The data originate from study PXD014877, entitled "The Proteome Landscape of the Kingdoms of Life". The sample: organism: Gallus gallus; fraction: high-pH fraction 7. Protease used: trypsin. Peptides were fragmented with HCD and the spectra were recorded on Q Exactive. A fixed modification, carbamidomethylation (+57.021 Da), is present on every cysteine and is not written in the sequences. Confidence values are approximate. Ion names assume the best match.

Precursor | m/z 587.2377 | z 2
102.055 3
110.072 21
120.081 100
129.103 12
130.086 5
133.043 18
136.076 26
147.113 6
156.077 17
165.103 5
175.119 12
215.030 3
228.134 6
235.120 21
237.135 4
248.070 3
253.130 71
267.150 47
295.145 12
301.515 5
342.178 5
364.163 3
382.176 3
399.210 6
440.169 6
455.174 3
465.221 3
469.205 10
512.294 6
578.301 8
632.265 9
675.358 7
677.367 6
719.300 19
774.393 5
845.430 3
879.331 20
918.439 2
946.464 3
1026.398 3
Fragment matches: 120.081 = Imm-F; 253.130 = y(2); 267.150 = a(2); 136.076 = Imm-Y; 110.072 = Imm-H; 235.120 = y(2)-H2O; 879.331 = y(7); 719.300 = y(6); 133.043 = Imm-C(cam); 156.077 = y(1); 295.145 = b(2); 469.205 = y(4); 632.265 = y(5); 440.169 = y(7)(2+); 248.070 = internal CS; 455.174 = b(3); 102.055 = Imm-E; 364.163 = y(3)-H2O; 382.176 = y(3); 1026.398 = y(8)
Proposed peptide: FFCSYSEPH - 99%
Molecular formula: C54H68N12O16S; Bond coverage: 8 of 8; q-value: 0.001; Neutral mass: 1172.461 Da; Cleavage: one end was not made by the enzyme; Residues whose order the peaks leave open: none